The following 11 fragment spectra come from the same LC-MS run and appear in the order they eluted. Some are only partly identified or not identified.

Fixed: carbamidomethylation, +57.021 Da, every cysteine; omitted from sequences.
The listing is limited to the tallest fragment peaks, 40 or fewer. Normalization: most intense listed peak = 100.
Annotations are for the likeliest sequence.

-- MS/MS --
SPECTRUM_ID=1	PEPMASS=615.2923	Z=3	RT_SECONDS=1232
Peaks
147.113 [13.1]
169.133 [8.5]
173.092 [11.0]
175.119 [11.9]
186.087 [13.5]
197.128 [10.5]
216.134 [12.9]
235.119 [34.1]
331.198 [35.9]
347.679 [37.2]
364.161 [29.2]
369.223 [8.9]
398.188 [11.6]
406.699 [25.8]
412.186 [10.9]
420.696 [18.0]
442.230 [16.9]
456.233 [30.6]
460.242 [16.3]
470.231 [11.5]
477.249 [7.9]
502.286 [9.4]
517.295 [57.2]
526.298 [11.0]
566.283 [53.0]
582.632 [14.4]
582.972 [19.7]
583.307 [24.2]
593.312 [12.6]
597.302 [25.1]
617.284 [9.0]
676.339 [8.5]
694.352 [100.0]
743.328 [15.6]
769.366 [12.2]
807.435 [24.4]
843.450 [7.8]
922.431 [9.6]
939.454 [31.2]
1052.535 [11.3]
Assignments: y1 +K = 147.113, y3 +PS = 331.198, y4 +E = 460.242, y5 +H = 597.302, y6 +P = 694.352, y6^2 = 347.679, y7 +L = 807.435, y9^2 +PV = 502.286, b2 +AN = 186.087, b6 = 617.284, y2-H2O = 216.134, y4-H2O = 442.230, y6-H2O = 676.339, b5-H2O = 470.231, b8-H3PO4 = 743.328, b9-H3PO4^2 = 420.696, b10-H3PO4 = 939.454, b11-H3PO4 = 1052.535, precursor-H3PO4^3 = 582.632, precursor^2 = 922.431, internal PV-CO = 169.133, internal PV = 197.128, internal PH = 235.119, internal PHE = 364.161, internal LPHE = 477.249, precursor-H3PO4^3 iso1 = 582.972, precursor-H3PO4^3 iso2 = 583.307
Candidate: ANSKSEGS(ph)PVLPHEPSK - good, 95%
Bond coverage: 9 of 16

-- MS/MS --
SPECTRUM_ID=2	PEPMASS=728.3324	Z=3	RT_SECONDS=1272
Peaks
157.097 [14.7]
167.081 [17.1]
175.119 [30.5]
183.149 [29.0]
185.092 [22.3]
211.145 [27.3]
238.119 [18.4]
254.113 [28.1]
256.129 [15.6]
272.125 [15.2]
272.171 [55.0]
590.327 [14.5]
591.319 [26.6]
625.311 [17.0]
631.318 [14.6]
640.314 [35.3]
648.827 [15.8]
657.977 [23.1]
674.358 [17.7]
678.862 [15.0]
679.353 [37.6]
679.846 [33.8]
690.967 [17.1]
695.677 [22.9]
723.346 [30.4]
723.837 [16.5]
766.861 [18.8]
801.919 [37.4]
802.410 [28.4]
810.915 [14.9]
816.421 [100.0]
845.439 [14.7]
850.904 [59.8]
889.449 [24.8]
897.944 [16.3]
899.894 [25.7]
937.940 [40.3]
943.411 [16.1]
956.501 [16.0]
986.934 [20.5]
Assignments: y1 +R = 175.119, y5 = 590.327, y7 +PE = 816.421, y11^2 = 640.314, y16^2 = 899.894, y17^2 +S = 943.411, y18^2 +S = 986.934, b2 +LP = 211.145, y11-H3PO4^2 = 591.319, y13-H3PO4^2 = 723.346, y14-H3PO4^2 = 766.861, y16-H3PO4^2 = 850.904, y18-H3PO4^2 = 937.940, a2 = 183.149, precursor-H3PO4^3 = 695.677, internal PS-CO = 157.097, internal PS-H2O = 167.081, internal PS = 185.092, internal SPA-H2O = 238.119, internal PSS-H2O = 254.113, internal SPA = 256.129, internal PSS = 272.125
Candidate: LPSSPASPS(ph)PKGT(ph)PEKASER - good, 85%
Bond coverage: 7 of 19

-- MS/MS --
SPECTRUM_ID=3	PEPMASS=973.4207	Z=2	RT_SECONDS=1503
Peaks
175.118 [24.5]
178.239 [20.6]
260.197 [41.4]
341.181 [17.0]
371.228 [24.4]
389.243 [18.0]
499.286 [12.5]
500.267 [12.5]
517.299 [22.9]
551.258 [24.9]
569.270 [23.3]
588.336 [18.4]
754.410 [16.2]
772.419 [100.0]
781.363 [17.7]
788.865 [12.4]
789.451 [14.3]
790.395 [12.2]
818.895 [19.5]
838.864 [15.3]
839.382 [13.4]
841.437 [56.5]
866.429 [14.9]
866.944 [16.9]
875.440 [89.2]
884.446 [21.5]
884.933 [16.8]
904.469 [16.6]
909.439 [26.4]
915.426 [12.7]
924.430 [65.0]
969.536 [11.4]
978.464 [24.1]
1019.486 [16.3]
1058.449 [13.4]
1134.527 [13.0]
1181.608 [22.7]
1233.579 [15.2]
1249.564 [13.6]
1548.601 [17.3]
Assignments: y2 +LK = 260.197, y3 +E = 389.243, y4 +Q = 517.299, y5 +A = 588.336, y7 +PS = 772.419, y3-H2O = 371.228, y4-H2O = 499.286, y4-NH3 = 500.267, y7-H2O = 754.410, y8-H3PO4 = 841.437, y9-H3PO4 = 969.536, y11-H3PO4 = 1181.608, y16-H3PO4^2 = 788.865, y17-H3PO4^2 = 839.382, b8-H3PO4 = 569.270, b11-H3PO4 = 909.439, precursor-H3PO4^2 = 924.430, internal PDK = 341.181
Candidate: LGTGGGGS(ph)PDKS(ph)PSAQELK - good, 85% / LGT(ph)GGGGSPDKS(ph)PSAQELK - speculative, 10%
The site of the modification is ambiguous.
Bond coverage: 5 of 18

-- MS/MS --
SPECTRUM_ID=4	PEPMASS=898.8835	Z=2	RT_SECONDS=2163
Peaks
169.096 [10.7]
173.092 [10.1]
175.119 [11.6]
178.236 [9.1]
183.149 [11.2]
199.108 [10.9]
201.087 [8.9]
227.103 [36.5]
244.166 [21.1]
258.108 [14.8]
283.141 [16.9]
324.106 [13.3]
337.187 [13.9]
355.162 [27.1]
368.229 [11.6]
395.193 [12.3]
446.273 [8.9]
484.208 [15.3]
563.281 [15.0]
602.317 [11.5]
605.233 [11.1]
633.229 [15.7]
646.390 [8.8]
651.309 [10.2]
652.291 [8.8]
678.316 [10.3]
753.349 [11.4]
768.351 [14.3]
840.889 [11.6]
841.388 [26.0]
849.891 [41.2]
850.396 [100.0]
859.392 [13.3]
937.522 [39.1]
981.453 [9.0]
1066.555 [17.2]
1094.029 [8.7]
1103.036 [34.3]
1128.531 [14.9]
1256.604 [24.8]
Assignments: y1 +R = 175.119, y4 +TLG = 446.273, y6 +SL = 646.390, y9 +GPH = 937.522, y10 +E = 1066.555, y11^2 +H = 602.317, y12-NH3^2 = 651.309, b6-H3PO4 = 633.229, precursor-H3PO4^2 = 849.891
Candidate: (pyro)-QES(ph)ADHEGPHSLTLGR - good, 90%
Bond coverage: 6 of 15

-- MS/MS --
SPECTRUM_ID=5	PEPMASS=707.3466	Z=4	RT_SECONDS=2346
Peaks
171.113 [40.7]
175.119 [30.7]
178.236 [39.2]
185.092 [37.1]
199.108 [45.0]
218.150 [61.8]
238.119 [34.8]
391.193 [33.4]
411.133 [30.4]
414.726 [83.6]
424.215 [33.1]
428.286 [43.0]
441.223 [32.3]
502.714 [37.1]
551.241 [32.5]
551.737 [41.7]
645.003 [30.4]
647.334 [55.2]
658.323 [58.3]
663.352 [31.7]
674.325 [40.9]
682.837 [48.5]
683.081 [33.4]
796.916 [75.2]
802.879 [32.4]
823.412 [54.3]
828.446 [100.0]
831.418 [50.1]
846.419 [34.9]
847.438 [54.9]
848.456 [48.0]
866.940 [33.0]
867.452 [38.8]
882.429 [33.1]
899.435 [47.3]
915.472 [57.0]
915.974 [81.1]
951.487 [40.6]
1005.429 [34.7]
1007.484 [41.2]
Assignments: y2 +AK = 218.150, y4 +PI = 428.286, y8 = 828.446, y8^2 = 414.726, y15^2 = 796.916, b2 +TP = 199.108, y17-H3PO4^2 = 866.940, y18-H3PO4^2 = 915.472, b7-NH3^2 = 391.193, b8-H2O^2 = 441.223, a2 = 171.113, internal SP = 185.092, y18-H3PO4^2 iso1 = 915.974
Candidate: TPEKLDNTPAS(ph)PPRSPTEPSDTPIAK - good, 85%
Bond coverage: 5 of 25

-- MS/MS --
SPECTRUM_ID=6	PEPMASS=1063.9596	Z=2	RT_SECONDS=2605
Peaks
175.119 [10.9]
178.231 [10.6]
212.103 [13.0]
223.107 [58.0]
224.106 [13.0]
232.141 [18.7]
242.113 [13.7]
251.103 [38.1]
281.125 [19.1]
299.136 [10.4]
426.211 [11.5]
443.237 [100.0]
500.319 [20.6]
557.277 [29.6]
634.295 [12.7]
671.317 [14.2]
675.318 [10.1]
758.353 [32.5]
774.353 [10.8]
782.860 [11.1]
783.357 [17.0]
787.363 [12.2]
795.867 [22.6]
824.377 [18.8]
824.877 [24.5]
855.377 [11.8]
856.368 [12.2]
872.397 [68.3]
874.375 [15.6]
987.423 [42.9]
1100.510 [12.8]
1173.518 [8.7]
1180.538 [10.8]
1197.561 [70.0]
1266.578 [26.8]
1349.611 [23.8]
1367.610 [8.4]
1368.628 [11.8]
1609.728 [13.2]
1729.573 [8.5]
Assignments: y1 +R = 175.119, y2 +G = 232.141, y4 +PN = 443.237, y5 +N = 557.277, y6 +N = 671.317, y7 +S = 758.353, y8 +N = 872.397, y9 +D = 987.423, y10 +L = 1100.510, y11 +P = 1197.561, b2 +SY = 251.103, y4-NH3 = 426.211, y8-NH3 = 855.377, y11-NH3 = 1180.538, y12-H3PO4 = 1266.578, a2 = 223.107, internal NP = 212.103, internal PGS = 242.113, internal GPGS = 299.136
Candidate: SYLGPGSTS(ph)PLDNSNNPNGR - good, 95%
Bond coverage: 11 of 19

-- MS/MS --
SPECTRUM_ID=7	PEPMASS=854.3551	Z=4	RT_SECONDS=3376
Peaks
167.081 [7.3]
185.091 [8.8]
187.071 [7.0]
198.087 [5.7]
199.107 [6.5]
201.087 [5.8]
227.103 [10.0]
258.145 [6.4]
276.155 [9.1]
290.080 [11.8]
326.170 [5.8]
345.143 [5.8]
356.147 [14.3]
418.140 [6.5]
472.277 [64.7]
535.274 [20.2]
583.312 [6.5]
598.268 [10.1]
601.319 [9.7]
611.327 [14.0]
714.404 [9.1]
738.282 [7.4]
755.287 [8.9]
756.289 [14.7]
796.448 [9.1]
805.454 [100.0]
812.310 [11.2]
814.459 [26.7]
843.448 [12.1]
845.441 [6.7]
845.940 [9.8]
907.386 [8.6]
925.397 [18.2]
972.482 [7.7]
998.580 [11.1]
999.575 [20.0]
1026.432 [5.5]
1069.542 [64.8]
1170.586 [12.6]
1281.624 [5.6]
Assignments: y2 +EK = 276.155, y4 +PV = 472.277, y5 +E = 601.319, y6 +L = 714.404, y7 +E = 843.448, y8 +E = 972.482, y9 +P = 1069.542, y9^2 = 535.274, y10 +T = 1170.586, b4 = 345.143, y2-H2O = 258.145, y5-H2O = 583.312, y11-NH3 = 1281.624, b3-H2O = 198.087, b8-H3PO4 = 755.287, b9-H3PO4 = 812.310, b10-H3PO4 = 925.397, b11-H3PO4 = 1026.432, internal EG = 187.071, internal TP = 199.107, internal AE = 201.087, internal PE = 227.103, internal EC = 290.080, internal EPV = 326.170, internal PEE = 356.147, internal CEQ = 418.140, internal PEELE = 598.268
Candidate: GSAES(ph)PDEGITTTEGEGECEQTPEELEPVEK - good, 85%
Bond coverage: 9 of 30

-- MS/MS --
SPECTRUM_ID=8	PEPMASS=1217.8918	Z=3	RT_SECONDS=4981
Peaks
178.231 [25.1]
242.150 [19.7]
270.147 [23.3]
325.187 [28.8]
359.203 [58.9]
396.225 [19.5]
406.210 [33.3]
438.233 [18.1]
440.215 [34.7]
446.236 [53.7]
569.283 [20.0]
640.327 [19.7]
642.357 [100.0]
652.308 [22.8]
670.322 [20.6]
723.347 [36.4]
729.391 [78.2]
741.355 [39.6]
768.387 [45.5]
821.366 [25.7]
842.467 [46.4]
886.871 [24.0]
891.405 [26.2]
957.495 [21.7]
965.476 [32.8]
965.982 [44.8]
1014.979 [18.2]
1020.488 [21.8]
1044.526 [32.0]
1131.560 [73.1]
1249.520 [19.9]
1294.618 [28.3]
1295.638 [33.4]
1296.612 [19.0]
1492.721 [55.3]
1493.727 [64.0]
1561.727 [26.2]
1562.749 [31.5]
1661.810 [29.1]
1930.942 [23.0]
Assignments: y3 +PSR = 359.203, y4 +S = 446.236, y6 +PV = 642.357, y7 +S = 729.391, y8 +I = 842.467, y9 +D = 957.495, y10 +S = 1044.526, y11 +S = 1131.560, y12 +Y = 1294.618, y14 +PT = 1492.721, y15-H3PO4 = 1561.727, y15-H2O^2 = 821.366, y19-H3PO4^2 = 965.476, internal LQ = 242.150, internal PVQ = 325.187, internal APVQ = 396.225, internal PVQD = 440.215, internal PVQDSL = 640.327, y19-H3PO4^2 iso1 = 965.982, y14 iso1 = 1493.727
Candidate: SS(ph)PGLYTAPVQDSLQPTAVS(ph)PTYSSDISPVSPSR - tentative, 45% / SSPGLYT(ph)APVQDSLQPTAVS(ph)PTYSSDISPVSPSR - speculative, 25% / S(ph)SPGLYTAPVQDSLQPTAVS(ph)PTYSSDISPVSPSR - speculative, 10%
The site of the modification is ambiguous.

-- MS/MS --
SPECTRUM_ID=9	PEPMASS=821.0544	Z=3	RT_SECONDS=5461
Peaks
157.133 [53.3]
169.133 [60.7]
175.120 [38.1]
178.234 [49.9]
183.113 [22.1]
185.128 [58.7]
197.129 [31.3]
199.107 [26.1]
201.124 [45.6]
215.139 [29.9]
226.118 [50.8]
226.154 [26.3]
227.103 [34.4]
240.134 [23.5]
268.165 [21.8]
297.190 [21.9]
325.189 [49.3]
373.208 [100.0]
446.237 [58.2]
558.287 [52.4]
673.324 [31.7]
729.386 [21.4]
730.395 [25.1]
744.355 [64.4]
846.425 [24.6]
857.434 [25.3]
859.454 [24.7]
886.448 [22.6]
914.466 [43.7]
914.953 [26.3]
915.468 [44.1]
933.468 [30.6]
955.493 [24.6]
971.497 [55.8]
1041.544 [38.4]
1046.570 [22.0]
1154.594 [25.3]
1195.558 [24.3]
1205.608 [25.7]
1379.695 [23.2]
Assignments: y3 +PEK = 373.208, y5 +AN = 558.287, y7 +AD = 744.355, y8 +I = 857.434, b2 +LA = 185.128, y17-H3PO4^2 = 914.466, b4-H3PO4 = 325.189, a2 = 157.133
Candidate: LAAS(ph)LGFS(ph)VDKLQNIADANPEK - good, 90%
Bond coverage: 5 of 21

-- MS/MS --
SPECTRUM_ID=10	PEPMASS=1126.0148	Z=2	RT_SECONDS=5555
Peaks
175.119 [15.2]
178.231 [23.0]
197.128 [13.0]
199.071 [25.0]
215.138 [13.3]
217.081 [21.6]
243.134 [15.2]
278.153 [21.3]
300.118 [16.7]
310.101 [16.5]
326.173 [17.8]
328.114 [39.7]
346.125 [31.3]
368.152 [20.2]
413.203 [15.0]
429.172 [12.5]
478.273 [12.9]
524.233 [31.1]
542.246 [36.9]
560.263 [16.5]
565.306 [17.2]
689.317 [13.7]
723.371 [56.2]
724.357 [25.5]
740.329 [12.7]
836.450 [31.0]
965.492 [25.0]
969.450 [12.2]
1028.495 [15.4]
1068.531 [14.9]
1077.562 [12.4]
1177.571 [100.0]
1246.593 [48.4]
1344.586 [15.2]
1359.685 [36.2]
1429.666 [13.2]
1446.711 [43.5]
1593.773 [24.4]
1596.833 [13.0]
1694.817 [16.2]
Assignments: y2 +MK = 278.153, y4 +SI = 478.273, y5 +S = 565.306, y7 +GT = 723.371, y8 +L = 836.450, y9 +E = 965.492, y11 +PD = 1177.571, y12 +S(ph) = 1344.586, b2 +ES = 217.081, b3 +E = 346.125, b5 +LT = 560.263, y12-H3PO4 = 1246.593, y13-H3PO4 = 1359.685, y14-H3PO4 = 1446.711, y15-H3PO4 = 1593.773, y16-H3PO4 = 1694.817, b2-H2O = 199.071, b3-H2O = 328.114, b5-H2O = 542.246, b6-H2O = 689.317, internal LT-H2O = 197.128, internal LT = 215.138, internal EL = 243.134
Candidate: ESELTFSLS(ph)PDELGTSSIMK - firm, 99%
Bond coverage: 11 of 19

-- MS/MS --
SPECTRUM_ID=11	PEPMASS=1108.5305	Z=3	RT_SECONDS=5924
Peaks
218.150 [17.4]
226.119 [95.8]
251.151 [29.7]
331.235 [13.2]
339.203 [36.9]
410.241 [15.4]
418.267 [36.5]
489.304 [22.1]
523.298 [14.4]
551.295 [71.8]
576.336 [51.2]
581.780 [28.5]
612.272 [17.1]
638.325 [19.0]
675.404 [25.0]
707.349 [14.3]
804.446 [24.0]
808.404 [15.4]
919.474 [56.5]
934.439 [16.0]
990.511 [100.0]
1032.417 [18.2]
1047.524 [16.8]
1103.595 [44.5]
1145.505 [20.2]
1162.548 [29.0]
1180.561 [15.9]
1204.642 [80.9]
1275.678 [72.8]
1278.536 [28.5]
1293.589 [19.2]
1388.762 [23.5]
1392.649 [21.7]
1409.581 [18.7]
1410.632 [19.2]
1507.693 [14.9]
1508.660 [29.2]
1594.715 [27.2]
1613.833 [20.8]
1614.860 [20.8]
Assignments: y2 +AK = 218.150, y3 +L = 331.235, y4 +S = 418.267, y5 +A = 489.304, y6 +S = 576.336, y7 +V = 675.404, y8 +E = 804.446, y9 +D = 919.474, y10 +A = 990.511, y11 +L = 1103.595, y12 +T = 1204.642, y13 +A = 1275.678, y14 +L = 1388.762, b2 +HL = 251.151, b5 +SNV = 551.295, b6 +S = 638.325, b12 = 1278.536, b13 +M = 1409.581, b7-H3PO4 = 707.349, b10-H2O = 1032.417, b11-H2O = 1145.505, b12-H3PO4 = 1180.561, a5 = 523.298, internal PQ = 226.119, internal PQL = 339.203, internal PQLA = 410.241
Candidate: HLSNVSS(ph)TGSIDMVDSPQLATLADEVSASLAK - tentative, 50% / HLSNVSST(ph)GSIDMVDSPQLATLADEVSASLAK - speculative, 30% / HLSNVSSTGS(ph)IDMVDSPQLATLADEVSASLAK - speculative, 15%
The site of the modification is ambiguous.

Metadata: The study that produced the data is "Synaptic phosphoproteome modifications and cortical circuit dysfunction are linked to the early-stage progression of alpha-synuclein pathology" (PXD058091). Species: Mus musculus. Experimental condition: strain: C57; material: sensorimotor cortex homogenate; treatment: alpha-synuclein preformed fibrils; time: 3 months post-injection; extract: phosphopeptide enrichment (PolyMAC). enzyme=trypsin. Peptides were fragmented with HCD and the spectra were recorded on Orbitrap Fusion Lumos.